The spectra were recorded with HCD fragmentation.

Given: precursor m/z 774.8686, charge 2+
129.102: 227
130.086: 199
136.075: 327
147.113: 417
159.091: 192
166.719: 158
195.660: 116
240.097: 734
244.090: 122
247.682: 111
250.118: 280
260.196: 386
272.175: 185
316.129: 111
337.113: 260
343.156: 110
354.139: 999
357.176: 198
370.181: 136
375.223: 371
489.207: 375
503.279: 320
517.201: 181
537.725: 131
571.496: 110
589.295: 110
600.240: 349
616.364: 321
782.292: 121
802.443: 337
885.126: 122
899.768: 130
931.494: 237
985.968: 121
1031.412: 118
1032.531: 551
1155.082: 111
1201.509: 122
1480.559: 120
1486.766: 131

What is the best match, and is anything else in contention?
[Gln->pyro-Glu]-QQNYTEWLQDLK - very high, 99%

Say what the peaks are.
354.14 [b3], 240.10 [b2], 1032.53 [y8], 147.11 [y1], 260.20 [y2], 489.21 [a4], 375.22 [y3], 600.24 [b5-H2O], 802.44 [y6], 136.08 [imm(Y)], 616.36 [y5], 503.28 [y4], 337.11 [b3-NH3], 931.49 [y7], 129.10 [y1-H2O], 130.09 [y1-NH3], 357.18 [internal LQD], 159.09 [imm(W)], 517.20 [b4], 244.09 [internal QD], 316.13 [internal EW], 589.30 [y9-H2O++]

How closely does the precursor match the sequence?
Compared with the calculated m/z (774.8701), the error amounts to -1.9 ppm.